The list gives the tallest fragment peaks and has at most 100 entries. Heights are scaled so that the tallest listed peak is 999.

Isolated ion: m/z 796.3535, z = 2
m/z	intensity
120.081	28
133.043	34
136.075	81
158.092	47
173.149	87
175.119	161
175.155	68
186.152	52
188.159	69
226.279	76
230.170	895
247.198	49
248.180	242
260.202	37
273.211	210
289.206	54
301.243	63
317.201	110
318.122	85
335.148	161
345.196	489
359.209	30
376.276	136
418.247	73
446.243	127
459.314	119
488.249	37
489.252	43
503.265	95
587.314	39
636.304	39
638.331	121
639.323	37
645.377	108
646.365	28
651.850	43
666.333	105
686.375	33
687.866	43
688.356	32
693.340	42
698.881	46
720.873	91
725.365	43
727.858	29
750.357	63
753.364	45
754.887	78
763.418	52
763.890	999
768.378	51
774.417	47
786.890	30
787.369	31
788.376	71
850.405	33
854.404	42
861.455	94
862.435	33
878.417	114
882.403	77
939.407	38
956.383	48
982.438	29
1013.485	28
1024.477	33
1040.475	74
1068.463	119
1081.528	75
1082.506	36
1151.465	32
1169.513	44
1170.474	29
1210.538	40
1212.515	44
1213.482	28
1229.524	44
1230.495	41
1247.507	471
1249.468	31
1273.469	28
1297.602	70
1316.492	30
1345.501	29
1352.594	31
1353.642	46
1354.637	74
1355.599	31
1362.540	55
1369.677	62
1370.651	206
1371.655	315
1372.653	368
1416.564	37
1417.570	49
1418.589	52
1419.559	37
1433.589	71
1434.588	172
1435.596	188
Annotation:
  175.12 y1
  335.15 y2
  956.38 y8
  1247.51 y11
  345.20 b1
  489.25 b3
  693.34 b5
  750.36 b6
  878.42 b7
  1417.57 b11
  158.09 y1-NH3
  318.12 y2-NH3
  317.20 a1
  120.08 imm(F)
  133.04 imm(C(cam))
  136.08 imm(Y)
  230.17 intact tag
Candidate: [TMT6plex]-N[Deamidated]GSFGGQYSEC[Carbamidomethyl]R
Reliability: 99%
Modified residues: a TMT 6/10/11-plex tag on the N-terminus, deamidation on N1 and carbamidomethylation on C11
Chemical formula: C63[13C]4H99N18[15N]O24S
Theoretical neutral mass: 1590.6936 Da
Error: -0.7 ppm
Matched intensity: 30%
Bonds covered: 8 of 11
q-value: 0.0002
Species: Homo sapiens

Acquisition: This sample is of Homo sapiens origin. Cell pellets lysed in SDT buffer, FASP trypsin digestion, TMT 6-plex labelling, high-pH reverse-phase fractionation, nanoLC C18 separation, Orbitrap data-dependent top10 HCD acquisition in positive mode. Recorded for this sample: strain: SaOS-2; material: osteosarcoma cells; tmt mix: MST4 overexpression and empty vector control, three replicates each. Protease for the digest: trypsin. The measurements used Orbitrap Fusion as the mass spectrometer and HCD for fragmentation.